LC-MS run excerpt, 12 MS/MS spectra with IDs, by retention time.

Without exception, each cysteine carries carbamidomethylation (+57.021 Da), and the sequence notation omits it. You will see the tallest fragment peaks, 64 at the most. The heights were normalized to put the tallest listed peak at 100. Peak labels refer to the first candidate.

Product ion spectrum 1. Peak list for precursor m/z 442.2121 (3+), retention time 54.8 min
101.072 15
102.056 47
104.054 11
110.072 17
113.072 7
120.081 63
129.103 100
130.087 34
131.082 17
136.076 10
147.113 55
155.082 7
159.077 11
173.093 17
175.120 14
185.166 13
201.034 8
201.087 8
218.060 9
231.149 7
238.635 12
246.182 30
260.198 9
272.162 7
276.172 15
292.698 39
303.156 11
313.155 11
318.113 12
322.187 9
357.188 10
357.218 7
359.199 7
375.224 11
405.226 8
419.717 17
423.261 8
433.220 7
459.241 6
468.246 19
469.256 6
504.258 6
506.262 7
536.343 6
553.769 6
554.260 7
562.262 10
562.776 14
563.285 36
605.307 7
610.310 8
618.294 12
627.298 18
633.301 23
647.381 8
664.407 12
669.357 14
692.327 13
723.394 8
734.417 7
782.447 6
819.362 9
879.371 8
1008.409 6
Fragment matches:
129.103 → y_1-H2O
120.081 → F immonium
147.113 → y_1
102.056 → E immonium
563.285 → y_5
130.087 → y_1-NH3
246.182 → y_2
633.301 → b_5
627.298 → y_10++
173.093 → a_2
562.776 → y_9++
692.327 → y_6
618.294 → y_10-H2O++
318.113 → int(EGM)
104.054 → M immonium
375.224 → y_3
357.188 → b_3
562.262 → int(ERFE)
819.362 → b_7
201.087 → b_2
506.262 → y_4
357.218 → y_3-H2O
605.307 → a_5
433.220 → int(ERF)
554.260 → y_9-NH3++
553.769 → y_9-H2O++
504.258 → b_4
Peptide matches:
* AERFEEGMEVK (prob. 0.99)

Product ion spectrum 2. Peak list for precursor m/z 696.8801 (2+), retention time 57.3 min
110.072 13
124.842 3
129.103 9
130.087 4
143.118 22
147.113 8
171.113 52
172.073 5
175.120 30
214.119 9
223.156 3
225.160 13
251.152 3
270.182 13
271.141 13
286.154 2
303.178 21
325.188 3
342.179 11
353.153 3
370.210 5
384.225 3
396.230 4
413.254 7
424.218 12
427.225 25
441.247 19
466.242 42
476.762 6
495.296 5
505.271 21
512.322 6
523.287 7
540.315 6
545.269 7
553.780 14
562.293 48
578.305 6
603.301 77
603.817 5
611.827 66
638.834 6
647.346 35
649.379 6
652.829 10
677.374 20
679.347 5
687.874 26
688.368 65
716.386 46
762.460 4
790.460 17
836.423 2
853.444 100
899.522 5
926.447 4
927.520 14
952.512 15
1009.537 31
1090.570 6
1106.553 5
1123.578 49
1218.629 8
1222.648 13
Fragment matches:
853.444 → y_6
603.301 → y_4
611.827 → y_10++
688.368 → prec-NH3++
171.113 → b_2
1123.578 → y_9
562.293 → y_9++
716.386 → y_5
466.242 → y_3
647.346 → y_11++
1009.537 → y_8
175.120 → y_1
687.874 → prec-H2O++
427.225 → y_6++
143.118 → a_2
505.271 → y_8++
303.178 → y_2
677.374 → b_7
441.247 → b_5
790.460 → b_8
952.512 → y_7
927.520 → b_9
553.780 → y_9-NH3++
271.141 → int(VNG)
110.072 → H immonium
270.182 → b_3
1222.648 → y_10
424.218 → b_5-NH3
342.179 → int(AVNG)
214.119 → int(VN)
523.287 → b_6-NH3
413.254 → a_5
540.315 → b_6
512.322 → a_6
476.762 → y_7++
649.379 → a_7
638.834 → y_11-NH3++
370.210 → int(VNGV)
172.073 → int(NG)
1106.553 → y_9-NH3
899.522 → a_9
762.460 → a_8
384.225 → b_4
251.152 → int(HL)
223.156 → int(HL-CO)
836.423 → y_6-NH3
286.154 → y_2-NH3
Peptide matches:
* VAVNGVHLHYQR (prob. 0.99)

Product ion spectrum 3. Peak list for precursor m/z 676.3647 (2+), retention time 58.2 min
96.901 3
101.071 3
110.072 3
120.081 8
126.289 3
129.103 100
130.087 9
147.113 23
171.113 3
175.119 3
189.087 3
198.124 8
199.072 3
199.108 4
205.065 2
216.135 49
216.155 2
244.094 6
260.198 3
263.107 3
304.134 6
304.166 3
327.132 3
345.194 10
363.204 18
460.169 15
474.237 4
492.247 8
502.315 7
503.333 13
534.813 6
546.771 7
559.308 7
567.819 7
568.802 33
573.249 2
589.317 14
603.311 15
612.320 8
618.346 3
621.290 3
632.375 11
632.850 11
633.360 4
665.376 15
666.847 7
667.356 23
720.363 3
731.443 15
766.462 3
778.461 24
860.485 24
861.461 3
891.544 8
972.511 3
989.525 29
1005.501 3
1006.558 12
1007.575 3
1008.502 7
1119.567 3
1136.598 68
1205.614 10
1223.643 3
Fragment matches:
129.103 → y_1-H2O
1136.598 → y_9
216.135 → b_2
568.802 → y_9++
989.525 → y_8
860.485 → y_7
667.356 → prec-H2O++
147.113 → y_1
363.204 → b_3
731.443 → y_6
603.311 → b_10++
503.333 → y_4
632.375 → y_5
632.850 → y_10++
1205.614 → b_10
345.194 → b_3-H2O
130.087 → y_1-NH3
492.247 → b_4
198.124 → b_2-H2O
120.081 → F immonium
546.771 → b_9++
199.108 → b_2-NH3
474.237 → b_4-H2O
1119.567 → y_9-NH3
260.198 → y_2
972.511 → y_8-NH3
1005.501 → b_8
621.290 → b_5
720.363 → b_6
Peptide matches:
* SKFEEVERSLK (prob. 0.99)

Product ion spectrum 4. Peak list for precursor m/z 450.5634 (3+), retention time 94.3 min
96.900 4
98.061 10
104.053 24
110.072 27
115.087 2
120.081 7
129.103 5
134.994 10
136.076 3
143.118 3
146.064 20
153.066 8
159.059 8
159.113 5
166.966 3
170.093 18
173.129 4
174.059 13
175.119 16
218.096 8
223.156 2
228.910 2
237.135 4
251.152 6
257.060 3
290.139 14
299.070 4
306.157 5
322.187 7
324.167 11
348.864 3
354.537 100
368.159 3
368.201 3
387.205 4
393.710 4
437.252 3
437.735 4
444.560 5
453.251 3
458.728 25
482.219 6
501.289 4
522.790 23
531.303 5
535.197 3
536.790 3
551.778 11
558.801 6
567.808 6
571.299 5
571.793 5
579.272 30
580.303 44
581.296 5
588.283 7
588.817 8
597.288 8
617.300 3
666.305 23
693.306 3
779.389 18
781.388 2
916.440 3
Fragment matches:
354.537 → y_8+++
580.303 → y_9-NH3++
104.053 → M immonium
522.790 → y_8-NH3++
146.064 → a_1
175.119 → y_1
174.059 → b_1
597.288 → b_5-H2O
588.817 → y_9++
120.081 → F immonium
588.283 → b_9++
444.560 → prec-H2O+++
531.303 → y_8++
437.735 → y_6-NH3++
368.201 → y_5++
Peptide matches:
* (ac)-MDGLRQRFER (prob. 0.90)

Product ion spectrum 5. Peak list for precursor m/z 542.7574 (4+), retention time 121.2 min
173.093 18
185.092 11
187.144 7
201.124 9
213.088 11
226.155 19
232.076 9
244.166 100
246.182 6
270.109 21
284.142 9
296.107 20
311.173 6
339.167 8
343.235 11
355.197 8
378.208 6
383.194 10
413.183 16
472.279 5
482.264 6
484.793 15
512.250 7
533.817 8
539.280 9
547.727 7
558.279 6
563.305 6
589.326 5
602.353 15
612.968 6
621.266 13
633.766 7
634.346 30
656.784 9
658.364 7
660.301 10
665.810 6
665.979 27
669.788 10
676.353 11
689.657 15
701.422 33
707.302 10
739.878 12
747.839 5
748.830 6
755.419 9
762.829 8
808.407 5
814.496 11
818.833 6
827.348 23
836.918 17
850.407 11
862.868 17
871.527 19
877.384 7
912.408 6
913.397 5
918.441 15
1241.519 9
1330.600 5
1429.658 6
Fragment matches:
244.166 → y_2
665.979 → y_16+++
226.155 → y_2-H2O
173.093 → b_2
836.918 → y_14++
413.183 → int(PWE)
918.441 → y_15++
689.657 → y_17+++
739.878 → y_12++
343.235 → y_3
707.302 → b_12++
539.280 → y_13+++
755.419 → y_6
512.250 → int(PWEV)
658.364 → y_5
633.766 → b_11++
558.279 → y_14+++
378.208 → y_6++
808.407 → y_13++
913.397 → b_15++
472.279 → y_4
Peptide matches:
* TACYGHFGRSEFPWEVPK (prob. 0.99)

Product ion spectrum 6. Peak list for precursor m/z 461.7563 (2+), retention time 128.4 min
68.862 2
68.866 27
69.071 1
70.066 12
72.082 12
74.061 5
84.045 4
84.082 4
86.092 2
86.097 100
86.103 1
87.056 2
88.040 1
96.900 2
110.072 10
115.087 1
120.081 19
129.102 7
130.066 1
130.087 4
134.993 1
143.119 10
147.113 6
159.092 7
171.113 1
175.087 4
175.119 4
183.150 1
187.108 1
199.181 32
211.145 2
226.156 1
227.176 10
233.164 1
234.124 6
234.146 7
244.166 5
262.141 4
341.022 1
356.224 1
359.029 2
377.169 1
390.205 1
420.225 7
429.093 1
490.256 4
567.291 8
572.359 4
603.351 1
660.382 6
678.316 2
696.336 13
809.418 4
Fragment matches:
86.097 → L/I immonium
199.181 → a_2
120.081 → F immonium
696.336 → y_5
227.176 → b_2
567.291 → y_4
159.092 → W immonium
420.225 → y_3
234.146 → y_2
129.102 → y_1-H2O
147.113 → y_1
809.418 → y_6
84.082 → K-NH3 immonium
130.087 → y_1-NH3
84.045 → E-H2O immonium
356.224 → b_3
390.205 → int(LEF)
Peptide matches:
* ILEFWSK (prob. 0.99)

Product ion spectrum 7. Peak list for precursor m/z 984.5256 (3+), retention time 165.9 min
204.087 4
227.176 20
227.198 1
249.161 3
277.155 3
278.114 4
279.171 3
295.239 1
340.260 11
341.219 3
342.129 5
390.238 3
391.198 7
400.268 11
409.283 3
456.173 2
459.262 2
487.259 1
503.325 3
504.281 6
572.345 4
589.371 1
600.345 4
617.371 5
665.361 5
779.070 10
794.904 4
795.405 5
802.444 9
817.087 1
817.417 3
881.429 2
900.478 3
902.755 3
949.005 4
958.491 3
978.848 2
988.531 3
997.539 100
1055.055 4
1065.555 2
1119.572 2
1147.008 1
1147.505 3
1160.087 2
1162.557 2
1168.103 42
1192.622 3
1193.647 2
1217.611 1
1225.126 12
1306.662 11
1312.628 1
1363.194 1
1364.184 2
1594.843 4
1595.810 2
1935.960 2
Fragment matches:
997.539 → y_18++
1168.103 → y_21++
227.176 → b_2
1225.126 → y_22++
340.260 → b_3
400.268 → y_3
1306.662 → y_23++
802.444 → y_7
391.198 → int(IYN)
504.281 → int(LIYN)
342.129 → int(PED)
617.371 → b_5
278.114 → int(YN)
1055.055 → y_19++
949.005 → y_17++
600.345 → b_5-NH3
249.161 → int(IY-CO)
988.531 → y_18-H2O++
277.155 → int(IY)
900.478 → y_16++
390.238 → int(LIY)
503.325 → b_4
958.491 → b_8
1119.572 → y_20++
456.173 → int(NPED)
978.848 → prec-NH3+++
1363.194 → y_24++
589.371 → a_5
Peptide matches:
* LLIYNPEDPPGSEVLRIQDSLSDKPR (prob. 0.90)

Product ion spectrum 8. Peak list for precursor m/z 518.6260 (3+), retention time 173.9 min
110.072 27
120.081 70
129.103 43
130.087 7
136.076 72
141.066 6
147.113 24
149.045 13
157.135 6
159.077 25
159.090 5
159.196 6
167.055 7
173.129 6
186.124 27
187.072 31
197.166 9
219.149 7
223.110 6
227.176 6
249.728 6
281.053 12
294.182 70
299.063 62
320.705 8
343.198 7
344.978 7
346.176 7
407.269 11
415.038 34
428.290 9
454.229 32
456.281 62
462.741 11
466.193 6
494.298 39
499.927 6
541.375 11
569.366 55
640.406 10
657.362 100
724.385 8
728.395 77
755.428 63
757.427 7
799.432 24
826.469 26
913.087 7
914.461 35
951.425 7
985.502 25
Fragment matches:
657.362 → y_5
728.395 → y_6
136.076 → Y immonium
120.081 → F immonium
294.182 → y_2
755.428 → b_7
456.281 → b_4
569.366 → b_5
129.103 → y_1-H2O
494.298 → y_4
914.461 → y_8
187.072 → int(AD)
826.469 → b_8
985.502 → y_9
159.077 → int(AD-CO)
147.113 → y_1
799.432 → y_7
407.269 → y_3
541.375 → a_5
640.406 → b_6
428.290 → a_4
320.705 → b_6++
130.087 → y_1-NH3
343.198 → b_3
227.176 → int(II)
Peptide matches:
* KVDIIADAAYSIFK (prob. 0.99)

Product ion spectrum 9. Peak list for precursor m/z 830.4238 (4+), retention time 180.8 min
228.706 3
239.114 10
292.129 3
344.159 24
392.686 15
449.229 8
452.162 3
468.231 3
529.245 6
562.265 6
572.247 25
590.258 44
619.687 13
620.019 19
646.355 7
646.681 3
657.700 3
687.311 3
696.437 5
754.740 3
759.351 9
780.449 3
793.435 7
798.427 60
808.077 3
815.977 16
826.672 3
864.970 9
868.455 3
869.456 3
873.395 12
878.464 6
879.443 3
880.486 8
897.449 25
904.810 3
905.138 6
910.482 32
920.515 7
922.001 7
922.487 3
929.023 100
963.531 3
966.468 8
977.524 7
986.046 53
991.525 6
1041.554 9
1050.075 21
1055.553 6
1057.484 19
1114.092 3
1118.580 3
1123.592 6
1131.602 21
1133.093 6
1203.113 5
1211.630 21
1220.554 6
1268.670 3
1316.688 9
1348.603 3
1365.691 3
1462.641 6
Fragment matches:
929.023 → y_16++
986.046 → y_17++
590.258 → b_5
910.482 → y_23+++
897.449 → b_8
572.247 → b_5-H2O
344.159 → b_6++
1211.630 → y_20++
1050.075 → y_18++
1131.602 → y_19++
620.019 → y_16+++ iso1
1057.484 → b_9
815.977 → y_14++
392.686 → b_7++
619.687 → y_16+++
239.114 → b_2
1041.554 → y_18-NH3++
1316.688 → y_22++
759.351 → int(PPLCYQ)
449.229 → b_8++
977.524 → y_17-NH3++
920.515 → y_16-NH3++
793.435 → y_6
529.245 → b_9++
562.265 → a_5
1462.641 → b_12
1220.554 → b_10
1203.113 → y_20-NH3++
754.740 → y_19+++
780.449 → y_13++
687.311 → b_6
452.162 → int(CYQ)
879.443 → b_8-H2O
869.456 → a_8
657.700 → y_17+++
1348.603 → b_11
292.129 → int(YQ)
468.231 → int(PPLC)
808.077 → y_20+++
Peptide matches:
* HTTSYPPLCYQNPEAALRLAELFTNQRK (prob. 0.99)

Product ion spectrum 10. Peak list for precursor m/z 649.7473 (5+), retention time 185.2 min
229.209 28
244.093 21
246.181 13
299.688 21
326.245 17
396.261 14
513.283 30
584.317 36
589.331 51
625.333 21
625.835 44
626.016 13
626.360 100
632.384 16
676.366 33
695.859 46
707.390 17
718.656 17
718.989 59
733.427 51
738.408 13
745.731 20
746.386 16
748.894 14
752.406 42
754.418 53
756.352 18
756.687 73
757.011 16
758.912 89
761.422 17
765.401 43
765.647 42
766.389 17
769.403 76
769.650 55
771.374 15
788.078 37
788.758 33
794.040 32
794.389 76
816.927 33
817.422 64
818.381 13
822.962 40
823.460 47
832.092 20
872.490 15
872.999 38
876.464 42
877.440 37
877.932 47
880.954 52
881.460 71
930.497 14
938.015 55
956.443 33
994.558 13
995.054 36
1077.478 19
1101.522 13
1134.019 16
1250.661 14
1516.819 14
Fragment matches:
626.360 → b_6
758.912 → y_13++
938.015 → y_16++
754.418 → b_7
823.460 → y_14++ iso1
876.464 → y_7
822.962 → y_14++
788.078 → y_21+++
513.283 → b_5
625.333 → y_10++
244.093 → int(GAD)
761.422 → y_6
872.490 → y_15++
396.261 → int(KPGL)
1516.819 → y_13
246.181 → y_2
994.558 → y_17++
Peptide matches:
* AVARDIQEGADMLMVKPGLPYLDMVREVK (prob. 0.90)

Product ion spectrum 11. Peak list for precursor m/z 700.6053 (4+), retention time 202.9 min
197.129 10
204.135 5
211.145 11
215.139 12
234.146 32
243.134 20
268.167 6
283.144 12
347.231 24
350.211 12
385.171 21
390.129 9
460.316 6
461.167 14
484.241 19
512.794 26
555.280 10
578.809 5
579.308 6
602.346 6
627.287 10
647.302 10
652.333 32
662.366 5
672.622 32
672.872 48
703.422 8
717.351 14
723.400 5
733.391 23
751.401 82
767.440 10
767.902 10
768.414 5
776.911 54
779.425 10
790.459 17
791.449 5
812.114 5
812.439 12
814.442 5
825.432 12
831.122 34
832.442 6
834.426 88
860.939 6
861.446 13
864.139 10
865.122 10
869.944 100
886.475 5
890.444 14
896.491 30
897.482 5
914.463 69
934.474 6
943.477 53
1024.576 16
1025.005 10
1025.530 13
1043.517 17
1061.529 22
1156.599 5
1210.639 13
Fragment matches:
869.944 → y_16++
834.426 → y_15++
751.401 → b_8
914.463 → b_9
776.911 → y_14++
943.477 → y_17++
234.146 → y_2
652.333 → b_7
347.231 → y_3
733.391 → y_13++
1061.529 → b_10
385.171 → int(PTGE)
484.241 → int(PTGEV)
1043.517 → b_10-H2O
767.902 → y_14-H2O++
647.302 → int(PTGEVY)
197.129 → int(PV)
1025.005 → y_18++
703.422 → y_6
460.316 → y_4
860.939 → y_16-H2O++
268.167 → b_3
602.346 → y_11++
934.474 → y_17-H2O++
886.475 → a_9
Peptide matches:
* APVPTGEVYFADSFDRGSLSGWILSK (prob. 0.99)

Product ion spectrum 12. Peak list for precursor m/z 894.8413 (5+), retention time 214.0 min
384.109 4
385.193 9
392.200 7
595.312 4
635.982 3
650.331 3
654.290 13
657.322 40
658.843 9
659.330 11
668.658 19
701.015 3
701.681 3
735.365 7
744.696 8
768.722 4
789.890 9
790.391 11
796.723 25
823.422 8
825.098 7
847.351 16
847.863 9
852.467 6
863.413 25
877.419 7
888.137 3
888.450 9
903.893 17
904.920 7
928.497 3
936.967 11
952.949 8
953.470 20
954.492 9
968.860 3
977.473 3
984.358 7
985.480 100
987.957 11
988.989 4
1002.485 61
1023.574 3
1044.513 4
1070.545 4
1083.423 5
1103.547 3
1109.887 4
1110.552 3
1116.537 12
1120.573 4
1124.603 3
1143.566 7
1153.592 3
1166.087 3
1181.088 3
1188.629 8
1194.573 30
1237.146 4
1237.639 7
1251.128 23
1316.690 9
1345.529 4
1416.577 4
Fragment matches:
985.480 → y_16++
1002.485 → b_19++
657.322 → y_16+++
1194.573 → b_23++
796.723 → b_23+++
863.413 → y_14++
1251.128 → b_24++
668.658 → b_19+++
1116.537 → b_21++
936.967 → y_15++
790.391 → y_13++ iso1
385.193 → int(GVPM)
789.890 → y_13++
1316.690 → y_11
658.843 → y_11++
1188.629 → y_10
952.949 → b_18++
744.696 → b_21+++
1143.566 → b_11
392.200 → int(PFF)
1070.545 → y_18++
1109.887 → y_29+++
1044.513 → b_10
650.331 → y_11-NH3++
1166.087 → b_22++
701.015 → b_20+++
Peptide matches:
* LFVTHGGMNSVMEAVHHGVPMVGIPFFFDQPENM(ox)VRVEAK (prob. 0.90)

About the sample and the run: Species: Mus musculus. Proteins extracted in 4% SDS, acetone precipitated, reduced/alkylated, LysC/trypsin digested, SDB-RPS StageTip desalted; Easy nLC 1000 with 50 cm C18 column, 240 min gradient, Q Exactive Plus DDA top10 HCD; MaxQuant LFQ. Recorded for this sample: material: primary hepatocytes; genotype: liver-specific Cluh knockout. Enzyme: trypsin. Frag. method: HCD.